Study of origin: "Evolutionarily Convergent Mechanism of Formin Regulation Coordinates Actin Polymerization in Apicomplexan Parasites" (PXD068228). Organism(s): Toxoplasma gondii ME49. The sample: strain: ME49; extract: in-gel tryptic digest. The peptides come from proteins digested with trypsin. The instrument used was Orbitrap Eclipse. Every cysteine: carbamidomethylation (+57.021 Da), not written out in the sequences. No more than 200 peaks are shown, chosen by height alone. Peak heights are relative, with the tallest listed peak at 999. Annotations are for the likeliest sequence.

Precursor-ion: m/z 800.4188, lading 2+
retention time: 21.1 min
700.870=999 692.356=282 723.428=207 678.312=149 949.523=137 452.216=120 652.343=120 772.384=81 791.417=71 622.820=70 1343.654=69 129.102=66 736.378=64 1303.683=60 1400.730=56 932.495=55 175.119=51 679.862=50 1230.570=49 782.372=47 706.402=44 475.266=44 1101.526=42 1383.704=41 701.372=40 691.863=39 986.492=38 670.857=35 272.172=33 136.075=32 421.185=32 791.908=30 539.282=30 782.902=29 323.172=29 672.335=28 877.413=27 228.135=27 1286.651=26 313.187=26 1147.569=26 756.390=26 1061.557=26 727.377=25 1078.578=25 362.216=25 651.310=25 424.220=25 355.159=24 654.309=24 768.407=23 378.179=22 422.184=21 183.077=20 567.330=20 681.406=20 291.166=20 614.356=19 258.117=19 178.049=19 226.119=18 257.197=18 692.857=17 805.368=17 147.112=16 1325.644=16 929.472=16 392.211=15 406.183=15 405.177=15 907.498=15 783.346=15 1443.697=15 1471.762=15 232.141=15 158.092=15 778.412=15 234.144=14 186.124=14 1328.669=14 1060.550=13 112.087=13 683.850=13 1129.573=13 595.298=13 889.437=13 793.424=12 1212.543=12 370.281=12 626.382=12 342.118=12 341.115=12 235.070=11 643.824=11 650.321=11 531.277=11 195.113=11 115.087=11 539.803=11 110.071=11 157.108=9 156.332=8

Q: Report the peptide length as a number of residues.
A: Residues: 14.

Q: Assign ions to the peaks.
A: 175.119 is y1 | 272.172 is y2 | 626.382 is y5 | 723.428 is y6 | 949.523 is y8 | 475.266 is y8^2 | 1078.578 is y9 | 1303.683 is y11 | 652.343 is y11^2 | 1400.730 is y12 | 700.870 is y12^2 | 651.310 is b6 | 877.413 is b8 | 1328.669 is b12 | 157.108 is y1-18 | 158.092 is y1-17 | 706.402 is y6-17 | 932.495 is y8-17 | 1060.550 is y9-18 | 531.277 is y9-17^2 | 595.298 is y10-17^2 | 1286.651 is y11-17 | 643.824 is y11-17^2 | 1383.704 is y12-17 | 691.863 is y12-18^2 | 692.356 is y12-17^2 | 756.390 is y13-17^2 | 183.077 is b2-17 | 791.417 is p-18^2 | 791.908 is p-17^2 | 195.113 is int PP | 226.119 is int QP | 323.172 is int QPP | 355.159 is int PQE | 452.216 is int PPQE | 678.312 is int PPQEPE | 112.087 is imm. R-17 | 692.857 is y12-17^2 isotope | 701.372 is y12^2 isotope

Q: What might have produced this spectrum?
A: AQPPQEPEPPTRPR
How sure: 0.99

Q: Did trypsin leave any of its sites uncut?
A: Missed sites: 0.

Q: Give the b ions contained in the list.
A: b6, b8 and b12.

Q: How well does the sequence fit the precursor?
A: By calculation the m/z is 800.4155, which means an error of +4.1 ppm.